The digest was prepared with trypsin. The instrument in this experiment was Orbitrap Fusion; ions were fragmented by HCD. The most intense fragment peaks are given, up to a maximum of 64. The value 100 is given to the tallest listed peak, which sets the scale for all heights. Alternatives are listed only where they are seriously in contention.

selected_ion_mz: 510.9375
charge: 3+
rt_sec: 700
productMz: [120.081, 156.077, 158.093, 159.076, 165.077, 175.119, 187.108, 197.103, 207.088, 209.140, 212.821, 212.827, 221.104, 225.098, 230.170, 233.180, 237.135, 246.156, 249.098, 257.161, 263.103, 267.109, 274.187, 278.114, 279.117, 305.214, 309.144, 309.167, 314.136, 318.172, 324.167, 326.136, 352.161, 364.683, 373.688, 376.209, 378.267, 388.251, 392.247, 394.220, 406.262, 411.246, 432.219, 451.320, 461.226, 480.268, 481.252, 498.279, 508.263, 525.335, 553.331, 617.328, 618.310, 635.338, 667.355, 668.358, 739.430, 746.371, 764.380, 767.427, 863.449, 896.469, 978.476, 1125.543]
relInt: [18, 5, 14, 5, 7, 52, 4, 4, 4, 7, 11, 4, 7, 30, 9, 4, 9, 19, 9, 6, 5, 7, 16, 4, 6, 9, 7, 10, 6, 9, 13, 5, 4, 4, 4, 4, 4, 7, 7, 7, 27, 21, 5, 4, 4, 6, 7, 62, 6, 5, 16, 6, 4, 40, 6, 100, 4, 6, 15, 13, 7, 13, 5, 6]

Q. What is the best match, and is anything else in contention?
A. [+304.2071]-TFDVEHSHVR (secure, 99%)

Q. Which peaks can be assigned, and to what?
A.
- imm. F, 120.081
- y1-NH3, 158.093
- y1, 175.119
- int. HS-CO, 197.103
- int. HS-H2O, 207.088
- int. HV-CO, 209.140
- int. HS, 225.098
- int. HV, 237.135
- int. EH-H2O, 249.098
- y2-NH3, 257.161
- int. FD, 263.103
- int. EH, 267.109
- y2, 274.187
- intact tag, 305.214
- y5-H2O 2+, 309.167
- y5 2+, 318.172
- int. SHV, 324.167
- y6-H2O 2+, 373.688
- a1, 378.267
- y3-NH3, 394.220
- b1, 406.262
- y3, 411.246
- int. HSHV, 461.226
- y4-H2O, 480.268
- y4-NH3, 481.252
- y4, 498.279
- b6-H2O 2+, 508.263
- a2, 525.335
- b2, 553.331
- y5-H2O, 617.328
- y5-NH3, 618.310
- y5, 635.338
- b3, 668.358
- a4, 739.430
- y6-H2O, 746.371
- y6, 764.380
- b4, 767.427
- y7, 863.449
- b5, 896.469
- y8, 978.476
- y9, 1125.543

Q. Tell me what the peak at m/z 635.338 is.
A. m/z 635.338 is identified as y5, representing the last 5 residues (HSHVR), charge 1+.

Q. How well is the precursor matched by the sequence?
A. -0.3 ppm, based on a calculated m/z of 510.9377.

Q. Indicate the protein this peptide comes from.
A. Ras-related GTP-binding protein B (RragB, Q63487), residues 103 to 112.